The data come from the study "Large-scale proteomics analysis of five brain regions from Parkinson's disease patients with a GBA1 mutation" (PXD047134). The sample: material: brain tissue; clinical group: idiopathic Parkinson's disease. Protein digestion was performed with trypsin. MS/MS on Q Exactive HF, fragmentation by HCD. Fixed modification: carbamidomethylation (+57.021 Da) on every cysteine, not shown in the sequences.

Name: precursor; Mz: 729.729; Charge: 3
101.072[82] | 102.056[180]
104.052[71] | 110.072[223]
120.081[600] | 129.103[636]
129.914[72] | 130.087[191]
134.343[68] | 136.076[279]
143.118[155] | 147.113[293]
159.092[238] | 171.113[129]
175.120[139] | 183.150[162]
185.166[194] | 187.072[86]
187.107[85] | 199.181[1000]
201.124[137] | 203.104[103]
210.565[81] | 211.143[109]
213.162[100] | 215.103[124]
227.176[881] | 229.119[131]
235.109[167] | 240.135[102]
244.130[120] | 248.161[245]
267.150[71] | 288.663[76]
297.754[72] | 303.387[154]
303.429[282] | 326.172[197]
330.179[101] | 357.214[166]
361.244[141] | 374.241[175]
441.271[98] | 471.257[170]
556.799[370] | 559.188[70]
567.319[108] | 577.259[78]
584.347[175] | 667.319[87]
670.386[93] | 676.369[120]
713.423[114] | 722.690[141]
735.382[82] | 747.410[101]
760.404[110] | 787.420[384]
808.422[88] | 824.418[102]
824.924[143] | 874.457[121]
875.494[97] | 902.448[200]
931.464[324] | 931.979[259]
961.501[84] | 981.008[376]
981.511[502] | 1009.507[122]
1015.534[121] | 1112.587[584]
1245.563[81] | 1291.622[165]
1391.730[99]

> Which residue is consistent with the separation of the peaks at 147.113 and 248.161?
The gap amounts to 101.048; the matching residue is threonine (T) at residue mass 101.048.

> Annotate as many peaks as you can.
147.113 = y1 +K | 248.161 = y2 +T | 361.244 = y3 +I | 676.369 = y5 +WE | 747.410 = y6 +A | 875.494 = y7 +K | 1291.622 = y10 +DWD | 824.418 = y13^2 +EKV | 931.464 = y15^2 +DV | 981.008 = y16^2 +V | 227.176 = b2 +IL | 441.271 = b4 +VD | 129.103 = y1-H2O | 130.087 = y1-NH3 | 330.179 = y5-NH3^2 | 961.501 = b16-H2O^2 | 199.181 = a2 | 357.214 = internal-VEK | 102.056 = immonium E | 159.092 = immonium W | 824.924 = y13^2 M+1 | 981.511 = y16^2 M+1

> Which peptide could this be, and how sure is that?
ILVDVEKVDWDKAWEITK
Confidence: secure

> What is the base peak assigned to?
That peak, m/z 199.181, is a2: the first 2 residues (IL), charge 1+, minus CO.

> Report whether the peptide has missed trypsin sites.
2, located after K7 and K12.

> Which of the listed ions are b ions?
b2 and b4.